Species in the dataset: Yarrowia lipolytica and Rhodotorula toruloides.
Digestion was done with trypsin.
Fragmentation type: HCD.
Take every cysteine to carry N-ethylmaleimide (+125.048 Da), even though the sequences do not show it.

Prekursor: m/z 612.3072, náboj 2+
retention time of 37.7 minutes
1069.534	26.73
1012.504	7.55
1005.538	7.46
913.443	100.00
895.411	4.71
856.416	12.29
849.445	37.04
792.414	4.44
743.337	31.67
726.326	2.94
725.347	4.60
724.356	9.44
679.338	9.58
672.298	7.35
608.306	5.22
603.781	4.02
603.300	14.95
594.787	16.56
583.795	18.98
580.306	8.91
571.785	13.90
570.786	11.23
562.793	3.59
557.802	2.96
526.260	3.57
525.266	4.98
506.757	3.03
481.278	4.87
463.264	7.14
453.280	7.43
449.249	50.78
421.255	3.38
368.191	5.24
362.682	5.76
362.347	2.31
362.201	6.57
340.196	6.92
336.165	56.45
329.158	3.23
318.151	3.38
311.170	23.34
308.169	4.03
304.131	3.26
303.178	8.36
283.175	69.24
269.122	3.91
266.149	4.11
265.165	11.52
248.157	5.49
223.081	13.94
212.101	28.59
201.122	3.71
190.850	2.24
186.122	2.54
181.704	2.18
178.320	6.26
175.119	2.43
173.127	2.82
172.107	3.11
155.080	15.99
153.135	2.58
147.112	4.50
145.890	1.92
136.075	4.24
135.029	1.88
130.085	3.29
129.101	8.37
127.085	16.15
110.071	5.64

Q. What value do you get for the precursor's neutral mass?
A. Evaluating 2 × (m/z − 1.00728) gives 1222.600 Da.

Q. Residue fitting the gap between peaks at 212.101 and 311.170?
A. A gap of 99.069 fits valine (V), residue mass 99.068.

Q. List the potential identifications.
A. GPGVGLAM(+15.99)YNTK (confidence 99%)

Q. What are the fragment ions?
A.
a2: 127.085
y1-H2O: 129.101
y1-NH3: 130.085
immonium Y: 136.075
y1: 147.112
b2: 155.080
b3: 212.101
y2: 248.157
a4: 283.175
b4: 311.170
a5: 340.196
y3: 362.201
b5: 368.191
a6: 453.280
b6-H2O: 463.264
b6: 481.278
y9²⁺: 506.757
y4: 525.266
y10-H2O²⁺: 526.260
precursor-CH4SO²⁺: 580.306
y11²⁺: 583.795
precursor-H2O²⁺: 603.300
precursor-NH3²⁺: 603.781
y5: 672.298
y6-CH4SO: 679.338
y6: 743.337
y8-CH4SO: 849.445
y7: 856.416
y8: 913.443
y9: 1012.504
y10: 1069.534

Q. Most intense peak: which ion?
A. The identity of the m/z 913.443 peak is y8: the last 8 residues (GLAMYNTK), charge 1+.

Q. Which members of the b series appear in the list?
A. b2, b3, b4, b5 and b6.